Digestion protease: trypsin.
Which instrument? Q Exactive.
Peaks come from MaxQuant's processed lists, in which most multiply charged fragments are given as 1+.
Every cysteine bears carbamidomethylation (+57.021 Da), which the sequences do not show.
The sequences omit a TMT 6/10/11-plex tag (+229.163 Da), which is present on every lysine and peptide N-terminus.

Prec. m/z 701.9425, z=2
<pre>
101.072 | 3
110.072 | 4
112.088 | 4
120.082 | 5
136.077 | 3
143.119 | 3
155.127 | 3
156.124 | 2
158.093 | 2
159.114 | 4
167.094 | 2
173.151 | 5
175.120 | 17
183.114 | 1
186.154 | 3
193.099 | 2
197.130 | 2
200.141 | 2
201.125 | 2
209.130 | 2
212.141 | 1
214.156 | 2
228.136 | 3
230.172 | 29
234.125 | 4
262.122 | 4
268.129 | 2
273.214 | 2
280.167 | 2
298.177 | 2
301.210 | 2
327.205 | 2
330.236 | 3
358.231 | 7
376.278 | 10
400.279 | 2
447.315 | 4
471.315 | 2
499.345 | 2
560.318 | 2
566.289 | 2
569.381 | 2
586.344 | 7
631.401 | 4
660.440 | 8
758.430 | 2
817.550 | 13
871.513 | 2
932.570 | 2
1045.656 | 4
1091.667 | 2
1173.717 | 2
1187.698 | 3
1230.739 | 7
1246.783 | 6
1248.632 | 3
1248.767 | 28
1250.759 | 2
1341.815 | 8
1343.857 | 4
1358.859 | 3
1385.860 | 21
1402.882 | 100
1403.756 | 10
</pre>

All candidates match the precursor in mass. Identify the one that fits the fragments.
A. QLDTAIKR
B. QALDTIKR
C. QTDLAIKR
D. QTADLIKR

(A)
Per candidate, the matched b and y ions number 9 for A, 5 for B, 5 for C and 5 for D.

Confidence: 98%
Annotation: 1402.882 is parent; 230.172 is intact tag; 175.120 is y1; 817.550 is y5; 358.231 is b1; 586.344 is b3; 112.088 is imm R-NH3; 1045.656 is y7; 330.236 is a1; 101.072 is imm Q; 932.570 is y6; 158.093 is y1-NH3; 871.513 is b6; 758.430 is b5; 471.315 is b2